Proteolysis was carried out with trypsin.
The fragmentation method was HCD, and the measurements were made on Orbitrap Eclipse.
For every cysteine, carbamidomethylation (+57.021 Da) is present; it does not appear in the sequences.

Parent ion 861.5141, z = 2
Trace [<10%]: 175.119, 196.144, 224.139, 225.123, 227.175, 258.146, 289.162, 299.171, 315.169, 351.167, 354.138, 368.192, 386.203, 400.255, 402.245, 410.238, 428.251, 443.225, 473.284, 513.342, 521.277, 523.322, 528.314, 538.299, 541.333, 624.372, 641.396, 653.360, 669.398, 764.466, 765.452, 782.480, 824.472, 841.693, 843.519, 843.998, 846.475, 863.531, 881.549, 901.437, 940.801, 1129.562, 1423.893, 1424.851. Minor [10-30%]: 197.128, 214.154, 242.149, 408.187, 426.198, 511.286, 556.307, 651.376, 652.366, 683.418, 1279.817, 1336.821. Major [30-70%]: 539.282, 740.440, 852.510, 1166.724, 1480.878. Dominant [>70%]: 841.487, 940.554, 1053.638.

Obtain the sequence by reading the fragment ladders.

The neutral mass calculated from the precursor m/z 861.5141 and charge 2+ is 1721.014 Da.

We read the y series from the C-terminus, starting from water plus a proton (19.018):
y1 175.119: +156.101 = R
y2 289.162: +114.043 = N
y3 402.245: +113.083 = L/I
y4 473.284: +71.039 = A
y6 683.418: +210.134 = perhaps L/I + P (order unknown)
y7 740.440: +57.022 = G
y8 841.487: +101.047 = T
y9 940.554: +99.067 = V
y10 1053.638: +113.084 = L/I
y11 1166.724: +113.086 = L/I
y12 1279.817: +113.093 = L/I
y13 1336.821: +57.004 = G
y15 1480.878: +144.057 = perhaps G + S (order unknown)
Beyond the last y ion, up to the whole peptide (MH+): 241.14 = perhaps L/I + Q (order unknown)

b ions read from the N-terminal end; the starting point is a proton (1.007):
b2 242.149: +241.142 = perhaps L/I + Q (order unknown)
b3 299.171: +57.022 = G
b4 386.203: +87.032 = S
b5 443.225: +57.022 = G
b6 556.307: +113.082 = L/I
b7 669.398: +113.091 = L/I
b8 782.480: +113.082 = L/I
b9 881.549: +99.069 = V

These steps get as far as [241.142]GSGLLLVTG[210.134]ALNR, leaving the gaps open. L = Leu or Ile.

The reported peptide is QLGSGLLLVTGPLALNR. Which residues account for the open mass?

QL accounts for the 241.142 gap (calc. 241.143).
PL accounts for the 210.134 gap (calc. 210.137).
The peptide's calculated mass is 1721.020 Da.

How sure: secure
Matched peaks:
  841.487 y8
  940.554 y9
  1053.638 y10
  852.510 p-18(2+)
  1166.724 y11
  740.440 y7
  1480.878 y15
  539.282 b6-17
  652.366 b7-17
  214.154 a2
  426.198 b5-17
  683.418 y6
  1336.821 y13
  242.149 b2
  556.307 b6
  1279.817 y12
  651.376 b7-18
  765.452 b8-17
  669.398 b7
  782.480 b8
  402.245 y3
  764.466 b8-18
  299.171 b3
  538.299 b6-18
  175.119 y1
  225.123 b2-17
  289.162 y2
  881.549 b9
  641.396 a7
  863.531 b9-18
  443.225 b5
  473.284 y4
  224.139 b2-18
  528.314 a6
  368.192 b4-18
  386.203 b4
  258.146 internal LGS
  227.175 internal LL